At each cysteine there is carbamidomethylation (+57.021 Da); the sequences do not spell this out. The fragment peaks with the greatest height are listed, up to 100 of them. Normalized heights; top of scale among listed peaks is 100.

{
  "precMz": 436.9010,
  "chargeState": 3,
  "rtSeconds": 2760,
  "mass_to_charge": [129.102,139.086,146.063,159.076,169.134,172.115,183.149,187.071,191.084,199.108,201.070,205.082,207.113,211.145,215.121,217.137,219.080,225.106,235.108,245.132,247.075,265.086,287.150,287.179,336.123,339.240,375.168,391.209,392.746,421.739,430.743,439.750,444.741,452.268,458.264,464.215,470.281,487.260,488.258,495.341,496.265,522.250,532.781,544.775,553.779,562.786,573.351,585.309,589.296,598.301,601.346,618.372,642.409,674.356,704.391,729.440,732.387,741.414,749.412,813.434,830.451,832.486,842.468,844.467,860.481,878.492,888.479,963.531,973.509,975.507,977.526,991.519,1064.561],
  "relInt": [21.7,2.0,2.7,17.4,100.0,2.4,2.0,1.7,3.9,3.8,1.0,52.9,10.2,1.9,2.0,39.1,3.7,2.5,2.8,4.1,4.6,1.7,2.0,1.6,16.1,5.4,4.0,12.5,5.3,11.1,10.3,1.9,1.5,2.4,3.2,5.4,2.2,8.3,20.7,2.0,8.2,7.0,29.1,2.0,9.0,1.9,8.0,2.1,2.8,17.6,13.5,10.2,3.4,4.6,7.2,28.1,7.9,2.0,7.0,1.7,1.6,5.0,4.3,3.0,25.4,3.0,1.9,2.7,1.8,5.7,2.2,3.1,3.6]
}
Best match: LMSFRPIKMDA
Reliability: 99%
PTMs: none
Elemental formula: C58H97N15O15S2
Mass error: +6.2 ppm
Explained intensity: 40%
Organism: Homo sapiens
Neutral mass: 1307.681 Da
Residues whose order the peaks leave open: D10-A11
Assignments:
187.071  y(2)-H2O
205.082  y(2)
217.137  a(2)
245.132  b(2)
336.123  y(3)
339.240  int(PIK)
375.168  int(KMD)
391.209  int(SFR)
464.215  y(4)
470.281  int(PIKM)
488.258  int(SFRP)
495.341  int(RPIK)
522.250  int(MSFR)
532.781  y(9) 2+
585.309  int(PIKMD)
589.296  y(10)-H2O 2+
598.301  y(10) 2+
674.356  y(6)
704.391  a(6)
732.387  b(6)
813.434  y(7)-NH3
830.451  y(7)
977.526  y(8)
1064.561  y(9)

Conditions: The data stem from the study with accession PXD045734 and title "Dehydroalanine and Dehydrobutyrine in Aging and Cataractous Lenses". Organism: Homo sapiens. The proteins had been digested by trypsin. Acquired on Q Exactive with HCD.